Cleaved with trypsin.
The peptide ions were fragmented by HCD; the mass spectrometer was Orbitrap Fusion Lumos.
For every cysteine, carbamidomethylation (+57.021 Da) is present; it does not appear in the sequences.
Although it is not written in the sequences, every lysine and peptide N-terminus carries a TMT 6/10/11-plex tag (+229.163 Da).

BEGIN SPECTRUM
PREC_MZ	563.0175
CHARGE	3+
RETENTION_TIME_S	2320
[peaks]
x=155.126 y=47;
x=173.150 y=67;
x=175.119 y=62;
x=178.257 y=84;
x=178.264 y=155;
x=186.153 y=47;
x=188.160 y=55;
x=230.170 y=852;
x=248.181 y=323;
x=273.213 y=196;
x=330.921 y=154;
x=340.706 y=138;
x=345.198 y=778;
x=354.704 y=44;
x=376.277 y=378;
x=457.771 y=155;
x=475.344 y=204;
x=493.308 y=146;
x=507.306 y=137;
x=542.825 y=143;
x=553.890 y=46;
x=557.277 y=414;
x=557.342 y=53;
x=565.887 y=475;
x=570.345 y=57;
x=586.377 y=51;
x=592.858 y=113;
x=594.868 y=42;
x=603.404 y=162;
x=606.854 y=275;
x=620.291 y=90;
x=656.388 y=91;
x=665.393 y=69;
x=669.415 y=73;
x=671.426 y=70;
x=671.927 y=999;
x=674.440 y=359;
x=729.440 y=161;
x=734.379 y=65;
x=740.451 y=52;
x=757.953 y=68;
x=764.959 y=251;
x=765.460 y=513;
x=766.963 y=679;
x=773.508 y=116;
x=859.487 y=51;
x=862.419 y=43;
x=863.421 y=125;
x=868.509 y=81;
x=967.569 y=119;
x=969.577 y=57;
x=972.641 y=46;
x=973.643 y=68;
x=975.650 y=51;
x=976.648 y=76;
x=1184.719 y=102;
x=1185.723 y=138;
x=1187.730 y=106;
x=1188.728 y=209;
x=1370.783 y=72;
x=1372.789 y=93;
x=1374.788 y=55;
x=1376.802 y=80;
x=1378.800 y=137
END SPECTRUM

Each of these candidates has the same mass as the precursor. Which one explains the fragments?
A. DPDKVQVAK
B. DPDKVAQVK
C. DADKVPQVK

B: DPDKVAQVK. Matches (b and y ions) = 10 for A, 14 for B and 8 for C.

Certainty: 99%
Explained peaks:
- 230.17: whole tag
- 345.20: b(1)+
- 376.28: y(1)+
- 457.77: b(4)++
- 475.34: y(2)+
- 507.31: b(5)++
- 542.83: b(6)++
- 557.28: b(3)+
- 557.34: prec-NH3+++
- 565.89: y(6)++
- 570.35: PDK internal
- 586.38: y(3)-NH3+
- 603.40: y(3)+
- 606.85: b(7)++
- 656.39: b(8)++
- 669.42: PDKV internal
- 671.93: y(8)++
- 674.44: y(4)+
- 740.45: PDKVA internal
- 773.51: y(5)+
- 868.51: PDKVAQ internal